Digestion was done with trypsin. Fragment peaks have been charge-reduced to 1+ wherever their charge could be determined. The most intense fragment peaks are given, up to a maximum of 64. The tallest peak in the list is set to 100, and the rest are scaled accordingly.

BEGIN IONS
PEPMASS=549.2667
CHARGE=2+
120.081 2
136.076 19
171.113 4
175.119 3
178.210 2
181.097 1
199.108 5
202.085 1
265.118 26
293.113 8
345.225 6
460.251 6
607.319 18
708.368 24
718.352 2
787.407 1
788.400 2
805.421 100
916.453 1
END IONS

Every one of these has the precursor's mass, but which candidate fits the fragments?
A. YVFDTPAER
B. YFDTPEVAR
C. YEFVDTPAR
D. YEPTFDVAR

YEPTFDVAR, candidate D. The counts of b and y ions that match are 1 for A, 3 for B, 3 for C and 7 for D.

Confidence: 0.99
Annotated peaks:
m/z 175.12: y1
m/z 345.23: y3
m/z 460.25: y4
m/z 607.32: y5
m/z 708.37: y6
m/z 805.42: y7
m/z 293.11: b2
m/z 787.41: y7-18
m/z 788.40: y7-17
m/z 916.45: y8-18
m/z 265.12: a2
m/z 171.11: internal-VA
m/z 181.10: internal-PT-18
m/z 199.11: internal-PT
m/z 120.08: Imm-F
m/z 136.08: Imm-Y